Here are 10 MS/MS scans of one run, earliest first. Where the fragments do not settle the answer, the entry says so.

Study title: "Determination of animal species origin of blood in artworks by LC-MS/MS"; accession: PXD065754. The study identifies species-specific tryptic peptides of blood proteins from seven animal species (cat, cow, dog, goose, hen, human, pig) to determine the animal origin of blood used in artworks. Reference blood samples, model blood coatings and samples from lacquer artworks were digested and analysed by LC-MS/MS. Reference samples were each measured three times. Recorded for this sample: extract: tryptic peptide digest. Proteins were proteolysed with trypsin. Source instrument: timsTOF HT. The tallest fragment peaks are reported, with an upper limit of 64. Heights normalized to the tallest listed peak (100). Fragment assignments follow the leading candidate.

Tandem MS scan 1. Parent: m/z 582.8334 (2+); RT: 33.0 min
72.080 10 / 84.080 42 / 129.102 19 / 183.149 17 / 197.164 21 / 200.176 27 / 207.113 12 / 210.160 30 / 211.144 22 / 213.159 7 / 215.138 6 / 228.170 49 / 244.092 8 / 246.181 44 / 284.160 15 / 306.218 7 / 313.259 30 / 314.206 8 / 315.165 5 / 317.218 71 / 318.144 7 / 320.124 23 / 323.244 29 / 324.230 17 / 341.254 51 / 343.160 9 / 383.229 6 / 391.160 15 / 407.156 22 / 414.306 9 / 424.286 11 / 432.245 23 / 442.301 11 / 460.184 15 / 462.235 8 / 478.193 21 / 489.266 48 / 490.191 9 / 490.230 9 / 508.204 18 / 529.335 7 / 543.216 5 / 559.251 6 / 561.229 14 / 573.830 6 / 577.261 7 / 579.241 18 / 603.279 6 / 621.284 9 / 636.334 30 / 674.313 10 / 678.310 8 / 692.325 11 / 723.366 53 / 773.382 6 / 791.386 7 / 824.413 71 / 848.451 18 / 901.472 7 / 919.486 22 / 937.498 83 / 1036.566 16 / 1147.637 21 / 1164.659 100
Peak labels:
72.080 V immonium
84.080 K-NH3 immonium
129.102 y_1-H2O
200.176 a_2
210.160 b_2-H2O
211.144 b_2-NH3
213.159 internal VL
215.138 internal LT
228.170 b_2
244.092 internal GDA
246.181 y_2
313.259 a_3
314.206 internal VLT
317.218 y_3
320.124 internal FGD
323.244 b_3-H2O
324.230 b_3-NH3
341.254 b_3
343.160 internal GDAV
391.160 internal FGDA
407.156 internal SFGD
414.306 a_4
424.286 b_4-H2O
432.245 y_4
442.301 b_4
489.266 y_5
529.335 b_5
573.830 parent-H2O++
636.334 y_6
723.366 y_7
824.413 y_8
848.451 b_8
901.472 b_9-H2O
919.486 b_9
937.498 y_9
1036.566 y_10
1164.659 parent
Call: KVLTSFGDAVK
Confidence: almost certain, 99%
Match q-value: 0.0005

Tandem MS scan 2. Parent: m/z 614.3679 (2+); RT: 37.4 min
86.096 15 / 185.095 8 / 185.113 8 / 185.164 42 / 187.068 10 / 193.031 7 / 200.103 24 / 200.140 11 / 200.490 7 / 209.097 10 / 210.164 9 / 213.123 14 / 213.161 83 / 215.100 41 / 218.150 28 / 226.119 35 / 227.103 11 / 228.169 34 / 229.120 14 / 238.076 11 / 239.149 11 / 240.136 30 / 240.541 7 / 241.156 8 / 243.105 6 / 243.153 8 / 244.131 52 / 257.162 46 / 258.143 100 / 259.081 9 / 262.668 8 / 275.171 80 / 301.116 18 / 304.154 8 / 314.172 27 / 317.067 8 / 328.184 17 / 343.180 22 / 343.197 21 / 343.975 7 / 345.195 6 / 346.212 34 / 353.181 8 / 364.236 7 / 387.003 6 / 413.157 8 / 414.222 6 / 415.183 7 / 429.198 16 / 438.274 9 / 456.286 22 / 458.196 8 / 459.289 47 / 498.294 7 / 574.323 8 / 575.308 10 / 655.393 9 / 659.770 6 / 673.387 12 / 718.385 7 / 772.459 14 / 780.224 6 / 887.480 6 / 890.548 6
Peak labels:
86.096 L/I immonium
185.164 a_2
213.161 b_2
257.162 y_2-H2O
258.143 y_2-NH3
275.171 y_2
314.172 internal DVV
343.197 internal VKD
346.212 y_3
429.198 internal DVVD
438.274 b_4-H2O
456.286 b_4
459.289 y_4
574.323 y_5
673.387 y_6
772.459 y_7
887.480 y_8
Call: LVKDVVDLAQK
Confidence: almost certain, 99%
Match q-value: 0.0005

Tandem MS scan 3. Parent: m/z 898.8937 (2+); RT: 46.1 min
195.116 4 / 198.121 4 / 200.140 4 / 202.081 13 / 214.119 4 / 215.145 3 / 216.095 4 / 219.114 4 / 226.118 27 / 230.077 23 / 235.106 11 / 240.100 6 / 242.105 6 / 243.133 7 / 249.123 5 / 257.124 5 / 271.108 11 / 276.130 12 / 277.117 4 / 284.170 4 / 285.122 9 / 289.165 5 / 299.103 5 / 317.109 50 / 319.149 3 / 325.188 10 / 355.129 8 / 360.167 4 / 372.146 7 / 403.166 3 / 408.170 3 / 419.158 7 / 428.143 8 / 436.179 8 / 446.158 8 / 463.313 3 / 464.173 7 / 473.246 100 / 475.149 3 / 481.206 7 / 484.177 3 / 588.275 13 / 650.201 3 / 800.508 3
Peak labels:
202.081 b_3
230.077 internal GGD
257.124 internal QQ
289.165 y_2
299.103 b_4-H2O
317.109 b_4
464.173 b_5
473.246 y_4
588.275 y_5
Call: SGGDFQQDFQVDPSNR
Confidence: highly likely, 90%
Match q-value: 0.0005

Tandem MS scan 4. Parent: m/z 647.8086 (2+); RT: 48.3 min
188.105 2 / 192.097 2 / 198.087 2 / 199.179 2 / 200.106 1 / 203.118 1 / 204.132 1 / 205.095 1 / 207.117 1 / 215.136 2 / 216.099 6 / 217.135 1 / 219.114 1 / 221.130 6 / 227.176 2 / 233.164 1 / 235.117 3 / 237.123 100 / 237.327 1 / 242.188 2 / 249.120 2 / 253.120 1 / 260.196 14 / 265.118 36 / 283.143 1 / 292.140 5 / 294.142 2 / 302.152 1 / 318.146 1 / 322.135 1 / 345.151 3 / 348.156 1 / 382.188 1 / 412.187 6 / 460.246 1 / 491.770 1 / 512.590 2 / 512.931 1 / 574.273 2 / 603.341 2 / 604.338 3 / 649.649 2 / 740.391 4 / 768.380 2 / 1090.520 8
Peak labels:
205.095 b_2
302.152 b_3
574.273 y_10++
1090.520 y_9
Call: FGPSC[+57.0215]TEDLLR
Confidence: highly likely, 90%
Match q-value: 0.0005

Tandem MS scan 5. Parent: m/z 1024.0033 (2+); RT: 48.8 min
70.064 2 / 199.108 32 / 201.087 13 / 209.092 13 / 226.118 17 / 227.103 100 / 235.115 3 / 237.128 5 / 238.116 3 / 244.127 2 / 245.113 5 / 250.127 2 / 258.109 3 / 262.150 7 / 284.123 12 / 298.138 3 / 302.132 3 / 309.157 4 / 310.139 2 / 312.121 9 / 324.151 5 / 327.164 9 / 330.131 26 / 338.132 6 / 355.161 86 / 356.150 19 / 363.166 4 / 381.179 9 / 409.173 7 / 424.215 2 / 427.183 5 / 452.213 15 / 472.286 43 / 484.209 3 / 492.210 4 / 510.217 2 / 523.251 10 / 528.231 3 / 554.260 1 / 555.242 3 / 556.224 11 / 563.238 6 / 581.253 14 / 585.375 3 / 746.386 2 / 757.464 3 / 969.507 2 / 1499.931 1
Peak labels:
70.064 P immonium
201.087 b_2
226.118 internal PGA
258.109 internal GAE
262.150 y_2
284.123 internal EPG
298.138 internal AEP
302.132 a_3
312.121 b_3-H2O
330.131 b_3
355.161 internal EPGA
381.179 internal PEPG
409.173 b_4-H2O
427.183 b_4
452.213 internal PEPGA
472.286 y_4
523.251 internal PGAEPA
528.231 a_5
556.224 b_5
581.253 internal PEPGAE
585.375 y_5
746.386 y_15++
757.464 y_7
Call: EAEPEPGAEPAPDATIPLSR
Confidence: highly likely, 90%
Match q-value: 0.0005
Species: Anser cygnoides

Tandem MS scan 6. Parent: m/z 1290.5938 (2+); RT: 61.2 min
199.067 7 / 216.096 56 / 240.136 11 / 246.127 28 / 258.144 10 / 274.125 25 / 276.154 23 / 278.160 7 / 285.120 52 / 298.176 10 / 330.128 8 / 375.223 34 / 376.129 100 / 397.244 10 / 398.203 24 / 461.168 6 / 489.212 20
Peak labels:
199.067 b_2-NH3
216.096 b_2
258.144 y_2-H2O
276.154 y_2
298.176 internal LPS
330.128 internal EAE
375.223 y_3
376.129 b_3
397.244 internal PSLV
461.168 internal MEAE
489.212 b_4
Call: SQC[+57.0215]IMEAEFDDKPEDLPSLVEK
Confidence: about even, 60%

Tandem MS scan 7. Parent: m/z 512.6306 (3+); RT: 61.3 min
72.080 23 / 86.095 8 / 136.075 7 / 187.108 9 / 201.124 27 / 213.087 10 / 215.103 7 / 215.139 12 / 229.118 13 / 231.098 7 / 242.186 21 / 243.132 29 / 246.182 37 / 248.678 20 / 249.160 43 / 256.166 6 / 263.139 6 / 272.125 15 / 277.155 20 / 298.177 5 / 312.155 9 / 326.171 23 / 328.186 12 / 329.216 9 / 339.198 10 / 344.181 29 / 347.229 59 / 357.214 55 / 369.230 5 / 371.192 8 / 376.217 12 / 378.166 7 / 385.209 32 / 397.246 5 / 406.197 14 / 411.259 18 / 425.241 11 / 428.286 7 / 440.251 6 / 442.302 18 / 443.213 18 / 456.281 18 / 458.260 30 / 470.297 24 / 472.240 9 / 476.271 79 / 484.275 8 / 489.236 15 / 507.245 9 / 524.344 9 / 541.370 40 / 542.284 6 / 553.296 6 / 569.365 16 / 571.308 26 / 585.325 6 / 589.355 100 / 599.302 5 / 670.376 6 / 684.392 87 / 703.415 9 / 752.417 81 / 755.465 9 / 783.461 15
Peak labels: no ion series assigned
Call: unassigned
Several fragments fit a peptide of similar m/z: LKDLVDVYLETVK, 3+, precursor 512.30. Ions: b_2 242.186, y_2 246.182, y_3 347.229, b_3 357.214, b_4 470.297, y_4 476.271, b_5 569.365, y_5 589.355, b_6 684.392, y_6 752.417, b_7 783.461

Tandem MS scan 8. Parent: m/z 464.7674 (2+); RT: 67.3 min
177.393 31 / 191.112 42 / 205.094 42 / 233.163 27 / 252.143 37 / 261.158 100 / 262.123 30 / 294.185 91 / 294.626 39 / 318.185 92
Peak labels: no ion series assigned
Call: unidentified

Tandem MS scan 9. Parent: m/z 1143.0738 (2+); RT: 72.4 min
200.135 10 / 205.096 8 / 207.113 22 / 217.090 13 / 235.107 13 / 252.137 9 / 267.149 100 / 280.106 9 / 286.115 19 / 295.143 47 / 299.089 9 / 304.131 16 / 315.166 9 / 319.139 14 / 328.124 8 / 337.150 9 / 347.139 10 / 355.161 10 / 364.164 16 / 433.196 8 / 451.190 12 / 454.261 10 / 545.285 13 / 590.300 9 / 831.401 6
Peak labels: no ion series assigned
Call: not identified

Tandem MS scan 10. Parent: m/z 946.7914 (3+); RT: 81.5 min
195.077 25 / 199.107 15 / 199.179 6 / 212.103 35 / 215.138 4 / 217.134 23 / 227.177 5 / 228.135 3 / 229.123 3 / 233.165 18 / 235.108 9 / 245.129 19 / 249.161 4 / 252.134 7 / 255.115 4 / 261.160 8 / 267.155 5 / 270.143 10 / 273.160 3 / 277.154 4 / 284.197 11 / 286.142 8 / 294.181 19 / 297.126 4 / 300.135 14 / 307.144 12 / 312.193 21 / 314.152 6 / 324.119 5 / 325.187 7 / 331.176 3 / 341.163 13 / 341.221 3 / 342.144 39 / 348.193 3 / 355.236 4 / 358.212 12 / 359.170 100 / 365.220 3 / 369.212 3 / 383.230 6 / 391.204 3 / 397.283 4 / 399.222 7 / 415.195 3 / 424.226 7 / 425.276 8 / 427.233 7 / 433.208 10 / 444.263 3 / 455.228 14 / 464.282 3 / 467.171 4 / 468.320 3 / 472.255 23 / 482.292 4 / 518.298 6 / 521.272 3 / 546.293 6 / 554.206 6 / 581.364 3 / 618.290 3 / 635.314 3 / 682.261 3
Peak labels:
195.077 b_2-NH3
199.107 internal PT
212.103 b_2
215.138 internal TI
217.134 internal PF-CO
228.135 internal GVA
233.165 internal FL-CO
235.108 internal YA
245.129 internal PF
249.161 internal LY-CO
252.134 internal APT-H2O
261.160 internal FL
270.143 internal APT
277.154 internal LY
284.197 internal ILG
294.181 internal PTI-H2O
307.144 y_2
312.193 internal PTI
331.176 a_3
341.163 b_3-H2O
342.144 b_3-NH3
348.193 internal LYA
358.212 internal PFL
359.170 b_3
383.230 internal APTI
425.276 internal PTIL
433.208 internal YAPT
444.263 a_4
455.228 b_4-NH3
467.171 y_3
472.255 b_4
482.292 internal PTILG
521.272 internal PFLY
554.206 y_4
581.364 internal PTILGV
618.290 b_5-NH3
635.314 b_5
682.261 y_5
Call: NPFLYAPTILGVAADYEHALQSC[+57.0215]C[+57.0215]K
Confidence: highly likely, 90%
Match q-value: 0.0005
Species: Anser cygnoides